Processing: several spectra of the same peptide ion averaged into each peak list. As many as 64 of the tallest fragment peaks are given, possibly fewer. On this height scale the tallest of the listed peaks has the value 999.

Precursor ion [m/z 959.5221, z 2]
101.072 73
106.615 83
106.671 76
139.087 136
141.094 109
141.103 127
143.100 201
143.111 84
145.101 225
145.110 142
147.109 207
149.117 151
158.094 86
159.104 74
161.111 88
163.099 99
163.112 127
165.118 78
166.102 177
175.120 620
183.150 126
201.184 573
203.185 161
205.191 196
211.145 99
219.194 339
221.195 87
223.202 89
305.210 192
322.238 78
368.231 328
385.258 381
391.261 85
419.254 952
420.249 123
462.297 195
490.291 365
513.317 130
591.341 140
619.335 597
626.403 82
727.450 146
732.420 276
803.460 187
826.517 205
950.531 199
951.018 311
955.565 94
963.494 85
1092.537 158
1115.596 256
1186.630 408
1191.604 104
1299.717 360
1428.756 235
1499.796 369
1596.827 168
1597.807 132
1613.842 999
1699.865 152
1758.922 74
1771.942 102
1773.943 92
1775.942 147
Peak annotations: 175.120 is y1 | 385.258 is y3 | 513.317 is y4 | 626.403 is y5 | 727.450 is y6 | 826.517 is y7 | 955.565 is y8 | 1115.596 is y9 | 1186.630 is y10 | 1299.717 is y11 | 1428.756 is y12 | 1499.796 is y13 | 419.254 is b1 | 490.291 is b2 | 619.335 is b3 | 732.420 is b4 | 803.460 is b5 | 963.494 is b6 | 1092.537 is b7 | 1191.604 is b8 | 158.094 is y1-NH3 | 368.231 is y3-NH3 | 391.261 is a1 | 462.297 is a2 | 591.341 is a3 | 951.018 is p-NH3^2 | 183.150 is int. PL-CO | 211.145 is int. PL | 101.072 is immonium Q | 305.210 is whole tag
Candidates:
- (+304.21)-NAELAC(+57.02)EVTLQPLR (high, 99%)
Mods: an iTRAQ 8-plex tag on the N-terminus and carbamidomethylation on C6; Intensity explained: 56%; Cleavages seen: 12 of 13

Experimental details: Material from Escherichia coli was analysed. The data were collected using HCD fragmentation.